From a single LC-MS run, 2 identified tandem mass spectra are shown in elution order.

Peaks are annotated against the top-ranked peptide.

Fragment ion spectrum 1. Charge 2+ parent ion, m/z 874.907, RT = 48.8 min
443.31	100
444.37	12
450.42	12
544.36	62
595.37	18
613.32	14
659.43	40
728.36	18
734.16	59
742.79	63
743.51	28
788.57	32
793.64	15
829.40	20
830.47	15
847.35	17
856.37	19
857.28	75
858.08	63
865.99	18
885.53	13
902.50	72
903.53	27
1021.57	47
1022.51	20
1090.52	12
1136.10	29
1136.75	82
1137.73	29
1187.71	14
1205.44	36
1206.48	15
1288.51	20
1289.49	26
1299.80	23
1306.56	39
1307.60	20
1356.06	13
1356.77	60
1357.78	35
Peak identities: 1021.57 = y9, 1136.75 = y10 +D, 1299.80 = y11 +Y, 1356.77 = y12 +G, 742.79 = y13^2 +Q, 793.64 = y14^2 +T, 450.42 = b4, 613.32 = b5 +Y, 728.36 = b6 +D, 595.37 = b5-H2O, 865.99 = precursor-H2O^2, 1022.51 = y9 13C, 1137.73 = y10 13C, 1357.78 = y12 13C
Proposed peptide: YTQGYDLNEDTPQAK[Label:13C(6)] - high, 85%
Molecular formula: C69[13C]6H111N19O29
Calculated monoisotopic mass: 1747.7996 Da
Share of listed intensity explained: 34%
Bond coverage: 6 of 14
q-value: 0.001
Protein: 25S rRNA (uridine(2634)-N(3))-methyltransferase (BMT5, P40493)
Protein's organism: Saccharomyces cerevisiae
Observed mass: 1747.799 Da
Residues whose order the peaks leave open: L7-K15

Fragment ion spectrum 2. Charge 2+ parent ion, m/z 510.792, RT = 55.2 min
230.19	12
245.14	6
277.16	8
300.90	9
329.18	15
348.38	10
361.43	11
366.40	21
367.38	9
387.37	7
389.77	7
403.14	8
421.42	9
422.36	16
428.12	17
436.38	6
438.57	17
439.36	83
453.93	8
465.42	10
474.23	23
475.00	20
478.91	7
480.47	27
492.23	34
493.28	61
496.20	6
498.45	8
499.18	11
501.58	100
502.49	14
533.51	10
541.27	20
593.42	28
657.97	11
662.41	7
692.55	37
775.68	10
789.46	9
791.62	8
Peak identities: 480.47 = y4, 593.42 = y5 +I, 692.55 = y6 +V, 791.62 = y7 +V, 230.19 = b2 +DN, 329.18 = b3 +V, 428.12 = b4 +V, 541.27 = b5 +I, 387.37 = y7-H2O^2, 501.58 = precursor-H2O^2
Proposed peptide: DNVVILEGR[Label:13C(6)] - very high, 99%
Molecular formula: C37[13C]6H75N13O15
Calculated monoisotopic mass: 1019.5707 Da
Share of listed intensity explained: 37%
Bond coverage: 4 of 8
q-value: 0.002
Protein: Protein arginine N-methyltransferase 2 (RMT2, Q03305)
Protein's organism: Saccharomyces cerevisiae
Observed mass: 1019.569 Da
Residues whose order the peaks leave open: D1-N2, L6-R9

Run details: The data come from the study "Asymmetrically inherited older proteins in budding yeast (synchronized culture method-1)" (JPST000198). The sample was sourced from Saccharomyces cerevisiae. Conditions of this sample: material: mother cells; treatment: alpha-factor synchronization; time: one cell cycle after G1 release; fraction: fraction 2. Protein cleavage by trypsin. Instrument of acquisition: LTQ Orbitrap. Fragment tolerance: 0.5 m/z.